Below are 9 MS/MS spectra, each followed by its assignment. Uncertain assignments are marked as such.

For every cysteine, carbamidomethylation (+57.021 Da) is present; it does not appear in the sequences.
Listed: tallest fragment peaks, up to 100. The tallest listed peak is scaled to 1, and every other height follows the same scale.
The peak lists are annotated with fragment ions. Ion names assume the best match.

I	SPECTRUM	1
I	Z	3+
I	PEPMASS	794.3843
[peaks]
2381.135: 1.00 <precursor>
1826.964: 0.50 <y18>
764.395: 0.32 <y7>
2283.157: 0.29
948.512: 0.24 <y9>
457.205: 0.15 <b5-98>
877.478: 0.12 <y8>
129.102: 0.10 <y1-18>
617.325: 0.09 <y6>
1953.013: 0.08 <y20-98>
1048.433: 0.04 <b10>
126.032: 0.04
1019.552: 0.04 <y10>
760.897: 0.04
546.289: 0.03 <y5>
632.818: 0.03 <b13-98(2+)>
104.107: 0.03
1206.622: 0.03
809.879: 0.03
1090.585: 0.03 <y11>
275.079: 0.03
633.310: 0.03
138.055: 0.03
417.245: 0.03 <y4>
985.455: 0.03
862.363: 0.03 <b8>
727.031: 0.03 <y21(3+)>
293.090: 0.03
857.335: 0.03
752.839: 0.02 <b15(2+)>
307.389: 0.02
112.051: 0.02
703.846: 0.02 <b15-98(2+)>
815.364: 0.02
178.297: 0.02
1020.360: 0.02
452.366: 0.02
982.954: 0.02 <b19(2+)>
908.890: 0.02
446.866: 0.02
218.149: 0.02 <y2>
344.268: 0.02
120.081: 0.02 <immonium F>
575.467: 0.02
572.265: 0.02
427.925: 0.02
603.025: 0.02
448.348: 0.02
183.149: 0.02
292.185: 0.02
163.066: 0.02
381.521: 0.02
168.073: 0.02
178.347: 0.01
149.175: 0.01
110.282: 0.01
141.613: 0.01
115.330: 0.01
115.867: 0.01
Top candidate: SDKGS(+79.97)PPIADKDAAALFAEAQAK (prob. 90%) / S(+79.97)DKGSPPIADKDAAALFAEAQAK (prob. 10%)
These differ only in where the modification sits.
Bonds covered: 13 of 22

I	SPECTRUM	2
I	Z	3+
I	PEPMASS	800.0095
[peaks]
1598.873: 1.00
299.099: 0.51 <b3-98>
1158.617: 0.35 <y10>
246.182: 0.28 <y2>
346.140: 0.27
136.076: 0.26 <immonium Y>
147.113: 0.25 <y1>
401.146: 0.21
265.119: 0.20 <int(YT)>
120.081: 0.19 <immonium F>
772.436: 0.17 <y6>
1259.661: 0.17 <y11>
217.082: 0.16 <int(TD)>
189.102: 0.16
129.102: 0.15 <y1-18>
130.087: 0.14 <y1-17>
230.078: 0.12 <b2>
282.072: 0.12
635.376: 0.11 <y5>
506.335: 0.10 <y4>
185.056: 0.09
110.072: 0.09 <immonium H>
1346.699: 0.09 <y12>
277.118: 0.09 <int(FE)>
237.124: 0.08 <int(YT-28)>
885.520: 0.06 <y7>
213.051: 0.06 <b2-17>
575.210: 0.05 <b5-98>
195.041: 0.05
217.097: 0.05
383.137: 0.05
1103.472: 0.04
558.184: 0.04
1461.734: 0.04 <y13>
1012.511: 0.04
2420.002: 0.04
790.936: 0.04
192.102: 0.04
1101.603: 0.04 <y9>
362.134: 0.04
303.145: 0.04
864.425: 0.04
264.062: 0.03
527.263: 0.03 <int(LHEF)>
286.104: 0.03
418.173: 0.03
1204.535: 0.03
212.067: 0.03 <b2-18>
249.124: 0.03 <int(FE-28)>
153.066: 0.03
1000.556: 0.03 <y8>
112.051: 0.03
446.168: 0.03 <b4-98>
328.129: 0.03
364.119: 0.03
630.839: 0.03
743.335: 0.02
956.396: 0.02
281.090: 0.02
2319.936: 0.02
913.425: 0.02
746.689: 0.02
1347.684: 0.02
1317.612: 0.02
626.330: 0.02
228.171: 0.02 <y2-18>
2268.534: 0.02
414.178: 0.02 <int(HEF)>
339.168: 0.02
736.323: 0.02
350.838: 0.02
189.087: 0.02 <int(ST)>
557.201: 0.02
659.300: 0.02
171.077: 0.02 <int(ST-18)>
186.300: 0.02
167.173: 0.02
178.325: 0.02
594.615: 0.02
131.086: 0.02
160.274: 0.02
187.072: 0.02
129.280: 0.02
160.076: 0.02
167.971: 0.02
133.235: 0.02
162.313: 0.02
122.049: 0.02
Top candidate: DNS(+79.97)FEYTDSTGTDLHEFIVK (prob. 85%) / DNSFEY(+79.97)TDSTGTDLHEFIVK (prob. 10%)
These differ only in where the modification sits.
Bonds covered: 13 of 19

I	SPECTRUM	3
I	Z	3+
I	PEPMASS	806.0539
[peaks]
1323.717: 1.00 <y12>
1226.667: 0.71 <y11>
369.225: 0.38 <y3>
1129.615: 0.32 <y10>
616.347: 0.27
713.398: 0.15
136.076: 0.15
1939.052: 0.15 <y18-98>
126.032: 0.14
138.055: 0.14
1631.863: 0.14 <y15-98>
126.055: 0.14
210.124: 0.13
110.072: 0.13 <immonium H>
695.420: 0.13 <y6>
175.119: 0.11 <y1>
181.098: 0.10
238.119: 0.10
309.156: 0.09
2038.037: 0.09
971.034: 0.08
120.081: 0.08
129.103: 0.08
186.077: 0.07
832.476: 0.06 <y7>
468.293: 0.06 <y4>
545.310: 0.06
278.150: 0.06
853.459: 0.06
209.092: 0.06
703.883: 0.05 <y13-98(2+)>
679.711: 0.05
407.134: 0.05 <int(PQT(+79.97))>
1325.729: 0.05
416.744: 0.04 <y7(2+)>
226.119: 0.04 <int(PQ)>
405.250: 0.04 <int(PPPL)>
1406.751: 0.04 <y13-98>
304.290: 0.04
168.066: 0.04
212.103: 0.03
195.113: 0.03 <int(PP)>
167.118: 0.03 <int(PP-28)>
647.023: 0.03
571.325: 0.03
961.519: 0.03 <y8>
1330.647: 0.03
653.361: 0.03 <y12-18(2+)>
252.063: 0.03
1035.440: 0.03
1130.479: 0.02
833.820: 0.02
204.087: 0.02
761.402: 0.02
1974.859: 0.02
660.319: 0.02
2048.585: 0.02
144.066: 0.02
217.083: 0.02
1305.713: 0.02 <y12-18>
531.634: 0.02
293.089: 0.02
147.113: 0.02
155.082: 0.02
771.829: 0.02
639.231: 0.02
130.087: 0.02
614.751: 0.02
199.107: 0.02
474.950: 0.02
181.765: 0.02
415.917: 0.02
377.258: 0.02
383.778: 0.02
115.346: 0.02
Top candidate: TT(+79.97)PPPLPQT(+79.97)PPPAEHNLVPPR (prob. 80%) / T(+79.97)TPPPLPQT(+79.97)PPPAEHNLVPPR (prob. 20%)
These differ only in where the modification sits.

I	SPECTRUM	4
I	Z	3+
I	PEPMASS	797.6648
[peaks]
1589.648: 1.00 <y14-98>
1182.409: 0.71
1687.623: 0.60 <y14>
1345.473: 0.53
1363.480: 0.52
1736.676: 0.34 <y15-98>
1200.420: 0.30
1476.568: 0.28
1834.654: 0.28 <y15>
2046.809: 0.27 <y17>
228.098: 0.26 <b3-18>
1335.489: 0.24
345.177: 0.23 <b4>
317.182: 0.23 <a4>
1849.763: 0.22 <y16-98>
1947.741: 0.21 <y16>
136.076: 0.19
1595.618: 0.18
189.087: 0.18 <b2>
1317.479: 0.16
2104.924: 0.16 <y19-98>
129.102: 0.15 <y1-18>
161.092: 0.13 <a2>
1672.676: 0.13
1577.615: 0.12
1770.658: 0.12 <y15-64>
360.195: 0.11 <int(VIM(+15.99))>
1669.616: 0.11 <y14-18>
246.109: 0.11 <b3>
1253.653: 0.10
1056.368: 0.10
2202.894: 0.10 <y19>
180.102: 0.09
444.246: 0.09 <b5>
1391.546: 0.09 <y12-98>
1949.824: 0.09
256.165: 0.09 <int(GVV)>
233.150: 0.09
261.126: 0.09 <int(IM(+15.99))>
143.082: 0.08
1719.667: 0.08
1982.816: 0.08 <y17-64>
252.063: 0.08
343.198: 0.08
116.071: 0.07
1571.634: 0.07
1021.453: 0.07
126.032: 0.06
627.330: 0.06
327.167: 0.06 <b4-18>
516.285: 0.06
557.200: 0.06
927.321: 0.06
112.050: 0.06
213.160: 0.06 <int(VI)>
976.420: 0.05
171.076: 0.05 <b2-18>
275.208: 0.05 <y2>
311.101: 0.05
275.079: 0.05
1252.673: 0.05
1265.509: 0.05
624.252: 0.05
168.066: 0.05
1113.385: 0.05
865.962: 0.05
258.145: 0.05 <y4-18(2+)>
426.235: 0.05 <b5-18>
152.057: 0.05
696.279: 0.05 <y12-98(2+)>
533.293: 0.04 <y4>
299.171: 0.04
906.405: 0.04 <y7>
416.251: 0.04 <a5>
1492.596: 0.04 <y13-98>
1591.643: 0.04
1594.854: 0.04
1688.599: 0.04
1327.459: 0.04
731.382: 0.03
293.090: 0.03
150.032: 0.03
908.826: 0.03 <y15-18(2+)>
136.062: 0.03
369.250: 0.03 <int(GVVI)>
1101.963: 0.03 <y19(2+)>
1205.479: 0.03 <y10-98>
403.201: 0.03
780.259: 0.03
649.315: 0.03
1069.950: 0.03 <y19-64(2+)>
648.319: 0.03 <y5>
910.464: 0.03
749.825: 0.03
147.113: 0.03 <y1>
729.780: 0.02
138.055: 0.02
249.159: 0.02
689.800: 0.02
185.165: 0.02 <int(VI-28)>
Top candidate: STGVVIM(+15.99)PTGES(+79.97)DDEEDEEKK (prob. 99%)
Bonds covered: 11 of 20

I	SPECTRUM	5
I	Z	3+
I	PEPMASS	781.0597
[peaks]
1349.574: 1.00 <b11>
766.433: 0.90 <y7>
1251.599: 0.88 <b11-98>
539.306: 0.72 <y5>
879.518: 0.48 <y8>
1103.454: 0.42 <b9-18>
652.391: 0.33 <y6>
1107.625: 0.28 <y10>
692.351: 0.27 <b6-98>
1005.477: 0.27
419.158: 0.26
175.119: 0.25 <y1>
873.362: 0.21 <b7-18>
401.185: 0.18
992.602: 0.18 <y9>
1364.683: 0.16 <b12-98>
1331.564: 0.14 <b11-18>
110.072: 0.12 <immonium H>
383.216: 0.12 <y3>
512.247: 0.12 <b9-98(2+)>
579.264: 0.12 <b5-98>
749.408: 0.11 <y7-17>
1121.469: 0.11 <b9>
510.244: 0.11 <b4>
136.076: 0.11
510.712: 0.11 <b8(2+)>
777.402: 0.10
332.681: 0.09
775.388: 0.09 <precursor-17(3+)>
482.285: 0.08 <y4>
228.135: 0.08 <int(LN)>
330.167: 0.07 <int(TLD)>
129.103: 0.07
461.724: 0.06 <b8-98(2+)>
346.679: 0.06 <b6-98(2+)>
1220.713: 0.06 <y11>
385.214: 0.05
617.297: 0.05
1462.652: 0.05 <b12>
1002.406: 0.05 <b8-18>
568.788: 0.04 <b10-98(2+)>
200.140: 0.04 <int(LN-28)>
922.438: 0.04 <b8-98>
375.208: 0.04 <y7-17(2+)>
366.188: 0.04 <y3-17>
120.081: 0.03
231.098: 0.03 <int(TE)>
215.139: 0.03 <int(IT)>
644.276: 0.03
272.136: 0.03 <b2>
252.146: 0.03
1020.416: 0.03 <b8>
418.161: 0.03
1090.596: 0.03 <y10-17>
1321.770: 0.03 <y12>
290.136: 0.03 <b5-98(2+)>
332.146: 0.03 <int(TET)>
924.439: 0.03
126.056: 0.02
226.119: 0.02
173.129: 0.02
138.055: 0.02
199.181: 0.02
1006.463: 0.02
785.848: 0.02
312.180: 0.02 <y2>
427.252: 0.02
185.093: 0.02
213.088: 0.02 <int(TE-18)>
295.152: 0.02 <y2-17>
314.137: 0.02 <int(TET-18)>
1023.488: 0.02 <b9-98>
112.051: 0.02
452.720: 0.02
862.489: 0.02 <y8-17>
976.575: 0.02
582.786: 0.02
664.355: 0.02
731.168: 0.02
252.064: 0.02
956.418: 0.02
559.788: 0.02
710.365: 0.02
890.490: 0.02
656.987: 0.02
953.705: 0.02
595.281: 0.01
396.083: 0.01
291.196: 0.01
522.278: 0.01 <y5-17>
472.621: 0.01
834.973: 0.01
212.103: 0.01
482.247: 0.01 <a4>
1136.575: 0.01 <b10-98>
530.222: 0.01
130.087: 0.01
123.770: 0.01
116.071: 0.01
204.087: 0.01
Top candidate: DRTHS(+79.97)ITETLDLLNLGVAHR (prob. 98%)
Bonds covered: 14 of 19

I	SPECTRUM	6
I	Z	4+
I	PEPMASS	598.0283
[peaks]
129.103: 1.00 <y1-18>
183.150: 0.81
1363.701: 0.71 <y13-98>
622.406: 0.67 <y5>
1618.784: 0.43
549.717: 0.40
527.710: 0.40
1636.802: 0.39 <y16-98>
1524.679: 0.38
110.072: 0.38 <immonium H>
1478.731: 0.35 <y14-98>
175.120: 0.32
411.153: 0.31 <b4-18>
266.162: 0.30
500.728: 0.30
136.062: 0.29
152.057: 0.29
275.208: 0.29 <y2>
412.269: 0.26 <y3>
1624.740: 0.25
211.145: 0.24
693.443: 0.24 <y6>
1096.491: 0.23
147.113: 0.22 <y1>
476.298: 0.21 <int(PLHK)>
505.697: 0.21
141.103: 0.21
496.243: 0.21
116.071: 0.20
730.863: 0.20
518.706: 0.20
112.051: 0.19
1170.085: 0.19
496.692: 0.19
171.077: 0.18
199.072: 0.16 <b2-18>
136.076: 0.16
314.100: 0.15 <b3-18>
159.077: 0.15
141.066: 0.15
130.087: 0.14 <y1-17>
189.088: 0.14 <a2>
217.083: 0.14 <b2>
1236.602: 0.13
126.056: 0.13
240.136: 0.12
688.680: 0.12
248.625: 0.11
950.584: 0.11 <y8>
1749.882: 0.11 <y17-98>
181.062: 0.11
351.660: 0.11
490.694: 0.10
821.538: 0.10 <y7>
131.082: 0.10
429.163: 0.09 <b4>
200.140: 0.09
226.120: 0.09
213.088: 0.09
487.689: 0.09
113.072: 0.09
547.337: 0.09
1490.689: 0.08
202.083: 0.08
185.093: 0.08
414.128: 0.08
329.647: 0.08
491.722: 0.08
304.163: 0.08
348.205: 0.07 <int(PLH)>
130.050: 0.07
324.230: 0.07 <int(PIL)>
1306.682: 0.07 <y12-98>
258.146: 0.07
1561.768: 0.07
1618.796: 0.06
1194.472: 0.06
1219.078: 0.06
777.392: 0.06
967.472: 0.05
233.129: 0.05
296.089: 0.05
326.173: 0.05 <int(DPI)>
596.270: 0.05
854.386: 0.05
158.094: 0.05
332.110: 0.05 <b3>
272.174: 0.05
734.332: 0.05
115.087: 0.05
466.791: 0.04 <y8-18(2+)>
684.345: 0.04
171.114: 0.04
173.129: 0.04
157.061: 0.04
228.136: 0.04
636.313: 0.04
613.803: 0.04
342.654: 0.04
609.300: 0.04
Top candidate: ESDPILGTDGS(+79.97)GDDEKAPLHKK (prob. 85%) / ESDPILGT(+79.97)DGSGDDEKAPLHKK (prob. 15%)
These differ only in where the modification sits.
Bonds covered: 10 of 21

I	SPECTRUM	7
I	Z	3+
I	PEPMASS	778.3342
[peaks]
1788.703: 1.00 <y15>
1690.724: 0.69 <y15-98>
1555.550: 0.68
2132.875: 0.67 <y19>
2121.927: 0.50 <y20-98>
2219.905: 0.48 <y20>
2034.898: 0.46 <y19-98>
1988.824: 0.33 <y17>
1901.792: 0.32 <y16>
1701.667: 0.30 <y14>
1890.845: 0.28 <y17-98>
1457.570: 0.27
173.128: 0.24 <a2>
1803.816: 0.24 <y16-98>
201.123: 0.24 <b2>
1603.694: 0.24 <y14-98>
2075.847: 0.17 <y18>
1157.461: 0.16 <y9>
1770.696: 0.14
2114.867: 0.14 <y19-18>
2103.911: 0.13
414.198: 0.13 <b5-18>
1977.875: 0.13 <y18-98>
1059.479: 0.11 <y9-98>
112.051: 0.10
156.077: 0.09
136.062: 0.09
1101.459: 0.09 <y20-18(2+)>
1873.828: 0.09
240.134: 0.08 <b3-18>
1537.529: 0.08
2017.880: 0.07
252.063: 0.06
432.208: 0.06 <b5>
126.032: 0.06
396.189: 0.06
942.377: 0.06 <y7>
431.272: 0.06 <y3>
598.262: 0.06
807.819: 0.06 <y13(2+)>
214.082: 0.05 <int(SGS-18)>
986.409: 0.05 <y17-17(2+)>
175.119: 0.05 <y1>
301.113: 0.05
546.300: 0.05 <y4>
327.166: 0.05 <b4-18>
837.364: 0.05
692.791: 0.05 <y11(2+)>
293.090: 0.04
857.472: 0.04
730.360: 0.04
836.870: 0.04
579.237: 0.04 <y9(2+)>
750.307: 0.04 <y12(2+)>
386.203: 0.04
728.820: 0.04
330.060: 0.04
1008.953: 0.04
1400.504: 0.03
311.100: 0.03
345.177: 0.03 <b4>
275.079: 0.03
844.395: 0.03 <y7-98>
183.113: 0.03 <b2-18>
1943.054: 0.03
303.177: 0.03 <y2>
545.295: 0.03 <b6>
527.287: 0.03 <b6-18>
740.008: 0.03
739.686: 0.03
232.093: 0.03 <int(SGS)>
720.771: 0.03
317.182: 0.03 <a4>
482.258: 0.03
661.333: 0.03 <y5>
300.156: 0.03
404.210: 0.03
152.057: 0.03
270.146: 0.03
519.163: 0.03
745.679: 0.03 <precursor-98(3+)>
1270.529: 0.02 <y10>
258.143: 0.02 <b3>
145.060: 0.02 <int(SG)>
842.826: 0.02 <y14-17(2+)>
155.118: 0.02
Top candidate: LSGSSLSSDDNLSQNS(+79.97)DDKQR (prob. 98%)
Bonds covered: 18 of 20

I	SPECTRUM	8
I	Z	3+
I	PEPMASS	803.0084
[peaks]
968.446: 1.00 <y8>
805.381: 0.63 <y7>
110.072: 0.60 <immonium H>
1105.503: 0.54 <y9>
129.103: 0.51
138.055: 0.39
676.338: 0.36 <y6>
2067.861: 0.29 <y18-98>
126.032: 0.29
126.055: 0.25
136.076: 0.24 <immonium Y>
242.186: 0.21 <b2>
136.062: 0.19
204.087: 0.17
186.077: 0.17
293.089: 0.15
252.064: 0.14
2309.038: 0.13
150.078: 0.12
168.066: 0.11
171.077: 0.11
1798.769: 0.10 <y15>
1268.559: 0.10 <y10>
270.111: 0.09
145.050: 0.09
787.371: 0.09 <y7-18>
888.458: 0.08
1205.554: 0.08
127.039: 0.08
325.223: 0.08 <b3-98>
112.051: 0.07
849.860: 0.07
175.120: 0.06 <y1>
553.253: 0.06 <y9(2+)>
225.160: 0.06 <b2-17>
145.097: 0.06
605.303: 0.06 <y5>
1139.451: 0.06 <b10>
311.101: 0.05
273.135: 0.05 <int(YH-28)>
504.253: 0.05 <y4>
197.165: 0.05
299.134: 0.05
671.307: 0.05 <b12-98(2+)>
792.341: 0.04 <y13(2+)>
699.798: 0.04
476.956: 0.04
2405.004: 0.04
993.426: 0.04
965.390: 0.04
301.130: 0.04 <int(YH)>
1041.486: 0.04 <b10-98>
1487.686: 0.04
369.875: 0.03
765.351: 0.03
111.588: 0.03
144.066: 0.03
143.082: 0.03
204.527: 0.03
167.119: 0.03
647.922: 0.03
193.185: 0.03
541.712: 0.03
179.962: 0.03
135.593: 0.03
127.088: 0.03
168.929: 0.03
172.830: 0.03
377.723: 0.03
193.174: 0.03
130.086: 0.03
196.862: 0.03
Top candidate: KLT(+79.97)GETNGEEYHYEATQSNR (prob. 85%) / KLTGET(+79.97)NGEEYHYEATQSNR (prob. 15%)
These differ only in where the modification sits.
Bonds covered: 11 of 19

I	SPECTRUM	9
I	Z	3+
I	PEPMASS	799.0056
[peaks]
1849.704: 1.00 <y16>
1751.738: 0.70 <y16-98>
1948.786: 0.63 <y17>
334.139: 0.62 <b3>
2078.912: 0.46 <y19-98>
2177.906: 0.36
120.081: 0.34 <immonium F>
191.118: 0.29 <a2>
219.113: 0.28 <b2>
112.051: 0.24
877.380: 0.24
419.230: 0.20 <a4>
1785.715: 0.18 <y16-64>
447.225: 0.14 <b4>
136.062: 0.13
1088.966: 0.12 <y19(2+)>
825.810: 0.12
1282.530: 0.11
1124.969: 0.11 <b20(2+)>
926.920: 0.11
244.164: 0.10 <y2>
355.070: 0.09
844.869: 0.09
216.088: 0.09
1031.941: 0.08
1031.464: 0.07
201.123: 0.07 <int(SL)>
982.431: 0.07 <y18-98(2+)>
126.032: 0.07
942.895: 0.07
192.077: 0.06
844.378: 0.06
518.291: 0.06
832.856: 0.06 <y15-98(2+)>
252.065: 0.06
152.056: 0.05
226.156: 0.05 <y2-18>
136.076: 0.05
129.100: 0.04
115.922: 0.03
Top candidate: FADLVSLSREDSEDS(+79.97)EGSM(+15.99)PK (prob. 35%) / FADLVSLSREDSEDSEGS(+79.97)M(+15.99)PK (prob. 20%) / FADLVSLSREDS(+79.97)EDSEGSM(+15.99)PK (prob. 15%) / FADLVSLS(+79.97)REDSEDSEGSM(+15.99)PK (prob. 10%)
These differ only in where the modification sits.

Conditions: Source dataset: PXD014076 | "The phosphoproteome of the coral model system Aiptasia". Sample: Exaiptasia diaphana. The enzyme used for digestion was trypsin. Note that fragments of known charge are reported as if singly charged.